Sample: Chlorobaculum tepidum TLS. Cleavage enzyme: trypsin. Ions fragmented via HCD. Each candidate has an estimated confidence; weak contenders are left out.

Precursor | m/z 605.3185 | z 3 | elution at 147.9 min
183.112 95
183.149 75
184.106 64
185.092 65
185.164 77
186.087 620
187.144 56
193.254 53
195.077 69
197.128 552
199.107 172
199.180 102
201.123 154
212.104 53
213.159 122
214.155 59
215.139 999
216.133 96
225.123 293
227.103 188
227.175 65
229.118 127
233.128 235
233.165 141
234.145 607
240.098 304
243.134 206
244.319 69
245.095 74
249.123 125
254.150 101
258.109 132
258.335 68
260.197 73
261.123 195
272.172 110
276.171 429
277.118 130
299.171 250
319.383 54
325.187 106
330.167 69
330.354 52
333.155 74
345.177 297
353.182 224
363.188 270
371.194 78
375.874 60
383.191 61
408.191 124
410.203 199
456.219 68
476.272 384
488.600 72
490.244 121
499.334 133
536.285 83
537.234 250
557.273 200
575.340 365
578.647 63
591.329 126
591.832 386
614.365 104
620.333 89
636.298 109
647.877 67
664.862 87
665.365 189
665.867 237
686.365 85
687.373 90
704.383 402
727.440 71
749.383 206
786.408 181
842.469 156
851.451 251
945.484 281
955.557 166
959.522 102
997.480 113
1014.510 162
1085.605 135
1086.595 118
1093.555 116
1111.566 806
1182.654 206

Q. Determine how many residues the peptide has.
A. Residue count: 15.

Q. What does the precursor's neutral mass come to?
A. Applying (m/z − 1.00728) × 3 yields 1812.934 Da.

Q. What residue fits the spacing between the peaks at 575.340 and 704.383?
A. The two peaks differ by 129.043; this matches glutamate (E), residue mass 129.043.

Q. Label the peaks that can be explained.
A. 234.145 y2 | 363.188 y3 | 476.272 y4 | 575.340 y5 | 704.383 y6 | 851.451 y7 | 1014.510 y8 | 1111.566 y9 | 620.333 y10++ | 786.408 y13++ | 243.134 b2 | 216.133 y2-H2O | 345.177 y3-H2O | 686.365 y6-H2O | 997.480 y8-NH3 | 749.383 y12-NH3++ | 225.123 b2-H2O | 410.203 b4-H2O | 557.273 b5-H2O | 945.484 b8-H2O | 215.139 a2 | 185.164 internal VL-CO | 186.087 internal GQ | 201.123 internal EV-CO | 213.159 internal VL | 229.118 internal EV | 233.128 internal PY-CO | 249.123 internal FE-CO | 261.123 internal PY | 276.171 internal FK | 277.118 internal FE | 299.171 internal LGQ | 330.167 internal LES | 333.155 internal GQF | 408.191 internal PYF | 536.285 internal FKPY | 537.234 internal PYFE | 636.298 internal PYFEV

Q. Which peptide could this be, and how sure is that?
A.
1. ELGQFKPYFEVLESK (prob. 0.99)
Probably mixed in: EQIIFPEIDIDKVPR, 3+, precursor 604.67. Ions: 258.109 b2 | 272.172 y2 | 371.194 b3 | 499.334 y4 | 614.365 y5 | 842.469 y7 | 955.557 y8